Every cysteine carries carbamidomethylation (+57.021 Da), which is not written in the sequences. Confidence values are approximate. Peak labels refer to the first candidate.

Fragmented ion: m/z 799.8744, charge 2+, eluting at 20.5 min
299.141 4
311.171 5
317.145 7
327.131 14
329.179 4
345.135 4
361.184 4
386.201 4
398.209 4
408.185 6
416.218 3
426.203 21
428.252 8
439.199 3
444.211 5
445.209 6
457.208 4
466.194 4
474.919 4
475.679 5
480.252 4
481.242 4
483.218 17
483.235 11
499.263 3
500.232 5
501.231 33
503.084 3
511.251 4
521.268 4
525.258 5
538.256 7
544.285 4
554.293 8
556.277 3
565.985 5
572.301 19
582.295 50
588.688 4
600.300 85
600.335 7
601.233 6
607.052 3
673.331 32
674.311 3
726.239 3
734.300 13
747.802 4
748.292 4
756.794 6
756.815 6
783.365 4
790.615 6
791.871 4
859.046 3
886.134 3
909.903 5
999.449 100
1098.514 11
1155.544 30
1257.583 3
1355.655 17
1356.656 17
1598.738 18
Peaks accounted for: 361.184 y3, 673.331 y6, 999.449 y9, 500.232 y9++, 1098.514 y10, 1155.544 y11, 1355.655 y13, 444.211 b5, 501.231 b6, 600.300 b7, 327.131 b4-H2O, 426.203 b5-H2O, 483.218 b6-H2O, 582.295 b7-H2O, 416.218 a5, 572.301 a7, 1598.738 parent, 311.171 internal VPN, 1356.656 y13 isotope
Peptide: DGATVGVPNDPTNEGR
ID confidence: 90%
Alternative assignments: n/a
Mods: none | Chemical formula: C64H103N21O27 | Calculated mass: 1597.7332 Da | Intensity explained: 69% | Source protein: Lipoprotein (BruAb2_0273, Q579H7) | Protein's organism: Brucella abortus

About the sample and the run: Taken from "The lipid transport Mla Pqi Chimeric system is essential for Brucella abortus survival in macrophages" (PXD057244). Biological source: Brucella abortus. enzyme=trypsin. Acquired on timsTOF Pro.